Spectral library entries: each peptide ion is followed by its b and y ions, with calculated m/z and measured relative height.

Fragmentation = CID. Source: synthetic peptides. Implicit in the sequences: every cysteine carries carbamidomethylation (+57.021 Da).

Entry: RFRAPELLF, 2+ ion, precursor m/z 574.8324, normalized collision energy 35
166.086 3 y(1)
266.161 1 b(4)++
279.170 12 y(2)
304.177 4 b(2)
314.688 5 b(5)++
379.209 100 b(6)++
392.254 5 y(3)
423.248 1 y(7)++
435.751 60 b(7)++
460.278 12 b(3)
492.293 93 b(8)++
521.297 1 y(4)
531.315 12 b(4)
618.350 11 y(5)
628.368 1 b(5)
689.387 6 y(6)
757.410 2 b(6)
845.488 5 y(7)
870.494 5 b(7)
983.578 3 b(8)
992.556 14 y(8)

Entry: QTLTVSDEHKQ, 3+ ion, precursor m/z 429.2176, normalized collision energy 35
147.076 6 y(1)
206.619 10 y(3)++
230.114 3 b(2)
271.140 15 y(4)++
275.171 6 y(2)
328.654 6 y(5)++
343.198 1 b(3)
372.170 100 y(6)++
412.230 11 y(3)
421.704 78 y(7)++
444.245 1 b(4)
472.228 86 y(8)++
506.241 1 b(9)++
528.770 52 y(9)++
541.273 3 y(4)
543.314 1 b(5)
570.288 6 b(10)++
579.293 10 y(10)++
656.300 4 y(5)
743.332 4 y(6)
745.373 3 b(7)
874.415 1 b(8)

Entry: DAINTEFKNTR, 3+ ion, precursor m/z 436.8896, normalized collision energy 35
175.119 1 y(1)
187.071 10 b(2)
195.608 1 y(3)++
259.656 1 y(4)++
276.167 1 y(2)
300.155 3 b(3)
333.190 2 y(5)++
390.210 1 y(3)
397.711 1 y(6)++
414.198 1 b(4)
448.235 4 y(7)++
505.257 55 y(8)++
515.246 1 b(5)
517.251 1 b(9)++
518.305 1 y(4)
561.799 100 y(9)++
567.775 1 b(10)++
597.317 1 y(10)++
644.289 1 b(6)
665.373 1 y(5)
791.357 1 b(7)
794.416 1 y(6)
895.463 1 y(7)

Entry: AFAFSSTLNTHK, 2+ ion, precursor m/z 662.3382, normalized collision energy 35
219.113 21 b(2)
284.172 3 y(2)
290.150 30 b(3)
357.201 1 y(6)++
385.219 8 y(3)
437.218 7 b(4)
444.233 8 y(8)++
499.262 29 y(4)
517.767 36 y(9)++
524.250 6 b(5)
553.285 62 y(10)++
589.285 2 b(11)++
611.282 2 b(6)
612.346 17 y(5)
626.820 17 y(11)++
712.330 2 b(7)
713.394 24 y(6)
800.426 48 y(7)
825.414 4 b(8)
887.458 100 y(8)
939.457 2 b(9)
1034.526 41 y(9)
1040.505 4 b(10)
1105.564 28 y(10)
1177.564 11 b(11)

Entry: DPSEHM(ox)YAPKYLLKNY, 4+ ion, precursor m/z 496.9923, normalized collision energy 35
182.081 4 y(1)
213.087 6 b(2)
269.155 1 y(4)++
283.614 1 b(5)++
296.124 2 y(2)
300.119 1 b(3)
325.697 1 y(5)++
346.871 1 y(8)+++
357.132 1 b(6)++
370.550 1 y(9)+++
391.506 2 b(10)+++
407.229 9 y(6)++
424.219 5 y(3)
424.904 2 y(10)+++
429.162 1 b(4)
438.663 1 b(7)++
445.861 2 b(11)+++
471.276 1 y(7)++
473.916 16 y(11)+++
474.182 16 b(8)++
519.803 21 y(8)++
521.250 2 b(13)+++
522.708 1 b(9)++
537.303 10 y(4)
555.321 4 y(9)++
562.617 5 y(13)+++
563.948 7 b(14)+++
566.221 2 b(5)
586.756 6 b(10)++
591.627 100 y(14)+++
601.963 25 b(15)+++
636.853 12 y(10)++
650.387 3 y(5)
668.287 1 b(11)++
710.371 3 y(11)++
713.256 24 b(6)
724.829 1 b(12)++
778.900 1 y(12)++
781.371 1 b(13)++
813.451 3 y(6)
843.421 1 y(13)++
845.419 2 b(14)++
876.319 1 b(7)
902.440 1 b(15)++
941.545 1 y(7)
947.356 3 b(8)
1038.598 1 y(8)
1044.409 1 b(9)
1172.504 1 b(10)
1448.651 1 b(12)

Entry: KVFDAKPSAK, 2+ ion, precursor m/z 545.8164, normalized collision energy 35
218.150 3 y(2)
228.171 12 b(2)
281.155 1 b(5)++
301.187 2 y(6)++
305.182 2 y(3)
345.203 1 b(6)++
375.239 6 b(3)
402.235 34 y(4)
432.235 28 y(8)++
437.245 2 b(8)++
481.769 100 y(9)++
490.266 41 b(4)
530.330 20 y(5)
561.303 9 b(5)
601.367 56 y(6)
689.398 28 b(6)
716.394 27 y(7)
786.451 1 b(7)
863.462 97 y(8)
873.483 3 b(8)
944.520 21 b(9)
962.531 49 y(9)

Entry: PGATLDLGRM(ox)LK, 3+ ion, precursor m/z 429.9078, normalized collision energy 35
147.113 2 y(1)
155.081 5 b(2)
204.120 1 y(3)++
226.119 4 b(3)
260.197 1 y(2)
282.170 1 y(4)++
310.681 2 y(5)++
327.166 2 b(4)
367.223 100 y(6)++
407.232 2 y(3)
424.737 1 y(7)++
440.250 2 b(5)
441.246 1 b(9)++
481.279 5 y(8)++
514.763 7 b(10)++
531.802 9 y(9)++
555.277 38 b(6)
567.321 26 y(10)++
571.305 4 b(11)++
595.832 74 y(11)++
620.355 2 y(5)
668.361 1 b(7)
725.383 1 b(8)
733.439 2 y(6)
848.466 1 y(7)
881.484 1 b(9)
961.550 1 y(8)
1028.519 1 b(10)
1062.598 1 y(9)

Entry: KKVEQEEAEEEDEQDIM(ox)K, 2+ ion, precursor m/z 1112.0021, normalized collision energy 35
356.266 2 b(3)
407.232 11 y(3)
485.308 9 b(4)
522.259 6 y(4)
613.367 6 b(5)
641.261 1 y(10)++
650.318 5 y(5)
665.312 1 b(11)++
722.826 1 b(12)++
742.409 14 b(6)
779.360 29 y(6)
805.822 1 y(13)++
851.376 1 b(14)++
869.852 1 y(14)++
871.452 24 b(7)
894.387 17 y(7)
908.890 12 b(15)++
934.373 1 y(15)++
942.489 23 b(8)
965.432 25 b(16)++
983.907 3 y(16)++
1023.430 17 y(8)
1038.949 29 b(17)++
1047.955 32 y(17)++
1071.532 100 b(9)
1152.473 20 y(9)
1200.574 24 b(10)
1281.515 13 y(10)
1329.617 24 b(11)
1352.552 24 y(11)
1444.644 51 b(12)
1481.595 15 y(12)
1573.686 18 b(13)
1610.637 6 y(13)
1701.745 11 b(14)
1738.696 5 y(14)
1816.772 28 b(15)
1867.739 7 y(15)
1929.856 16 b(16)
1966.807 8 y(16)

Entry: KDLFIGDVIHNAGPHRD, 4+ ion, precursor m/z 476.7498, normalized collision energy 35
143.073 1 y(3)+++
145.577 1 y(2)++
214.106 1 y(3)++
244.129 3 b(2)
262.632 4 y(4)++
290.146 2 y(2)
291.143 2 y(5)++
301.811 10 y(8)+++
309.186 1 b(5)++
326.662 1 y(6)++
337.697 1 b(6)++
339.506 12 y(9)+++
357.213 4 b(3)
372.528 33 y(10)+++
380.213 1 b(10)+++
383.683 5 y(7)++
395.211 3 b(7)++
410.871 11 y(11)+++
427.205 3 y(3)
429.878 36 y(12)+++
444.745 2 b(8)++
452.213 46 y(8)++
467.573 19 y(13)+++
493.265 1 b(14)+++
501.287 1 b(9)++
504.282 27 b(4)
508.755 62 y(9)++
516.595 10 y(14)+++
524.258 8 y(4)
538.951 1 b(15)+++
554.290 4 y(15)+++
558.289 12 y(10)++
569.816 2 b(10)++
581.279 5 y(5)
592.632 14 y(16)+++
615.802 26 y(11)++
617.366 12 b(5)
626.838 3 b(11)++
644.313 100 y(12)++
652.316 4 y(6)
662.356 1 b(12)++
674.387 9 b(6)
690.867 3 b(13)++
700.855 28 y(13)++
766.359 5 y(7)
774.389 22 y(14)++
789.414 18 b(7)
830.931 1 y(15)++
888.445 10 y(16)++
888.483 10 b(8)
903.418 1 y(8)
1001.567 1 b(9)
1016.502 1 y(9)
1252.668 1 b(11)

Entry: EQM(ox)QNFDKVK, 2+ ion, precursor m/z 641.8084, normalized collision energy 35
246.181 29 y(2)
258.108 9 b(2)
374.276 84 y(3)
405.144 9 b(3)
489.303 28 y(4)
513.258 58 y(8)++
519.221 4 b(8)++
568.756 56 b(9)++
577.287 100 y(9)++
636.372 17 y(5)
647.245 1 b(5)
750.414 30 y(6)
794.314 10 b(6)
878.473 28 y(7)
909.341 44 b(7)
1025.508 47 y(8)
1037.436 9 b(8)
1136.504 61 b(9)
1153.567 3 y(9)

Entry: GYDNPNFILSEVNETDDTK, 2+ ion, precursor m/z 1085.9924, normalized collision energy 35
336.119 1 b(3)
363.187 2 y(3)
450.162 3 b(4)
478.214 4 y(4)
547.215 1 b(5)
569.249 2 y(10)++
579.262 12 y(5)
625.791 1 y(11)++
661.258 3 b(6)
682.333 2 y(12)++
708.305 9 y(6)
808.326 14 b(7)
822.348 41 y(7)
861.415 29 y(15)++
921.410 56 b(8)
921.416 56 y(8)
1034.494 33 b(9)
1050.459 25 y(9)
1057.482 1 y(18)++
1121.526 8 b(10)
1137.491 85 y(10)
1250.569 100 b(11)
1250.575 100 y(11)
1349.637 14 b(12)
1363.659 49 y(12)
1463.680 5 b(13)
1510.727 15 y(13)
1592.723 8 b(14)
1624.770 5 y(14)
1693.770 3 b(15)
1721.823 26 y(15)
1808.797 4 b(16)
1835.866 1 y(16)
1923.824 9 b(17)
1950.893 1 y(17)